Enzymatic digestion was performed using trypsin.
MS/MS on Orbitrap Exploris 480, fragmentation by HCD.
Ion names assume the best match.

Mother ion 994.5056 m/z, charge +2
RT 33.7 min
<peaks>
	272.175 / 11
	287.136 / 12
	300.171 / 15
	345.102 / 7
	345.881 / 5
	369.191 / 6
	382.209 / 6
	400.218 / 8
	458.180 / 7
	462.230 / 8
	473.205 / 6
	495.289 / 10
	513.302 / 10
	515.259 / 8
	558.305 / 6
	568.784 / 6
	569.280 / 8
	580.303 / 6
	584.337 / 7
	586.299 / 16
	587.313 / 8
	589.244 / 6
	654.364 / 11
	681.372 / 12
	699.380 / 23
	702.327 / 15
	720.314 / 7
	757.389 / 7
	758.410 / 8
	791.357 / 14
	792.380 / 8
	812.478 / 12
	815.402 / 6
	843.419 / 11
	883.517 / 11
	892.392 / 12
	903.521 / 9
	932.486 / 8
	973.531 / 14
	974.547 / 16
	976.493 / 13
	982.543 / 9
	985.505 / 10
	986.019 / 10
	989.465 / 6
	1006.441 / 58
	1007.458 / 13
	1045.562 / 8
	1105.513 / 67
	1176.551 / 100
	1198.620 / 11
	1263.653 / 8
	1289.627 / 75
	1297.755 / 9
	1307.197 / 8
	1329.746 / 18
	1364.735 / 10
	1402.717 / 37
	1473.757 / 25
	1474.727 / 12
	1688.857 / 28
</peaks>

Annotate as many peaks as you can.
a2 = 272.175, internal SQA = 287.136, b2 = 300.171, b3-H2O = 369.191, internal SQAL = 400.218, y4 = 462.230, b4 = 515.259, a5 = 558.305, b5-NH3 = 569.280, b5 = 586.299, b6-H2O = 681.372, b6 = 699.380, y6 = 720.314, y7 = 791.357, b7 = 812.478, b8 = 883.517, y8 = 892.392, prec-H2O(2+) = 985.505, y9 = 1006.441, y10 = 1105.513, y11 = 1176.551, y12 = 1289.627, y13 = 1402.717, y14 = 1473.757, y16 = 1688.857

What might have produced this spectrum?
1. LWSQALLAVNTAEEEASR: very high, 99%

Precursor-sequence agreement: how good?
Theoretical m/z 994.5078; mass error -2.2 ppm.

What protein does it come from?
Phasin family protein (MXAN_3080, Q1D7U0), residues 21 to 38.